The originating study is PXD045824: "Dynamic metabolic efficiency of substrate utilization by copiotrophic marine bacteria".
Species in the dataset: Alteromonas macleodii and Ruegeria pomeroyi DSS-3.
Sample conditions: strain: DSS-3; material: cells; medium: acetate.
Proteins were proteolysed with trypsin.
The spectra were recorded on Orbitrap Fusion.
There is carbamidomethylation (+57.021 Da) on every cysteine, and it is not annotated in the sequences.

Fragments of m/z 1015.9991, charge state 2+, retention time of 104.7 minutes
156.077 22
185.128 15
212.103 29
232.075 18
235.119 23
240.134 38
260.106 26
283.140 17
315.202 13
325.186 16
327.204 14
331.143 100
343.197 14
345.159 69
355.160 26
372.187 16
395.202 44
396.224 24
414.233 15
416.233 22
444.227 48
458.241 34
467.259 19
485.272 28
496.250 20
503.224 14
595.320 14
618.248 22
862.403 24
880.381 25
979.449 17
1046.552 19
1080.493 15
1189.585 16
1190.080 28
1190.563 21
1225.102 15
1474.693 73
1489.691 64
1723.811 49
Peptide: VCALLPGGGYADYVVTPAAH
Confidence in the match: 0.90
Modifications: only the fixed ones
Precursor error: -4.7 ppm
Share of listed intensity explained: 50%
Source protein: Alcohol dehydrogenase, zinc-containing (SPO0231, Q5LX27)
Position in protein: 89-108
Protein's organism: Ruegeria pomeroyi
Peptide ends: one end was not made by the enzyme
Fragment matches:
m/z 156.08: y1
m/z 212.10: internal PGG
m/z 240.13: internal PAA
m/z 260.11: b2
m/z 325.19: internal LPGG
m/z 331.14: b3
m/z 345.16: internal CAL
m/z 395.20: y4
m/z 416.23: a4
m/z 444.23: b4
m/z 458.24: internal CALL
m/z 496.25: y5
m/z 503.22: internal PGGGYA
m/z 595.32: y6
m/z 1474.69: y15